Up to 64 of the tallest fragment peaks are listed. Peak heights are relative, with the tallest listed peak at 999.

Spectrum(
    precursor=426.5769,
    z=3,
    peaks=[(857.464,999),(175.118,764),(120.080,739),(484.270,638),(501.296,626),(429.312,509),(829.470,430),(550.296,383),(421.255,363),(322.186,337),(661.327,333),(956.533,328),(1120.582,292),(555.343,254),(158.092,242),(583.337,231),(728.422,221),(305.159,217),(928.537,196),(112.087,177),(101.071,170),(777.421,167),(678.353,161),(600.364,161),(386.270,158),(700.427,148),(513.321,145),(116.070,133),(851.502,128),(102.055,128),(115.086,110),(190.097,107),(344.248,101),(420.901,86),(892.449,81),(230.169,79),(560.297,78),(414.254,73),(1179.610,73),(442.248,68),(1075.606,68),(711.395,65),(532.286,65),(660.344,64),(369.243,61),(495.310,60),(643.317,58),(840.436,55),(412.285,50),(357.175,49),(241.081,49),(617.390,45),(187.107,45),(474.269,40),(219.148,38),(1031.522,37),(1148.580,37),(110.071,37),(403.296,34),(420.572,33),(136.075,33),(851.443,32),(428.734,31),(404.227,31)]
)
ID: [+229.1629]-RDVQEVFR - 0.99
Modifications: a TMT 6/10/11-plex tag on the N-terminus; Chemical formula: C53[13C]4H93N16[15N]O16; Monoisotopic mass: 1276.7091 Da; Intensity explained: 76%; Backbone bonds with an ion: 7 of 7; Protein: RNA helicase (NEMVEDRAFT_v1g236766, A7RYW1); Species: Nematostella vectensis; Stretches of unproven order: none
Explained peaks:
immonium Q 101.071
immonium E 102.055
immonium R-NH3 112.087
immonium F 120.080
y1-NH3+ 158.092
y1+ 175.118
intact tag 230.169
y2-NH3+ 305.159
y2+ 322.186
VQE internal 357.175
b1+ 386.270
y3-NH3+ 404.227
parent-H2O+++ 420.572
parent-NH3+++ 420.901
y3+ 421.255
b2-NH3+ 484.270
b2+ 501.296
y4-H2O+ 532.286
y4+ 550.296
b3-NH3+ 583.337
b3+ 600.364
y5-H2O+ 660.344
y5-NH3+ 661.327
y5+ 678.353
a4+ 700.427
b4-NH3+ 711.395
b4+ 728.422
y6+ 777.421
a5+ 829.470
b5-NH3+ 840.436
b5+ 857.464
y7+ 892.449
a6+ 928.537
b6+ 956.533

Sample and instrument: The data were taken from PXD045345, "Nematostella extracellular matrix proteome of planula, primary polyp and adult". Taxon: Nematostella vectensis. Conditions of this sample: material: decellularized mesoglea (extracellular matrix). Digestion protease: trypsin. Instrument for these spectra: Q Exactive.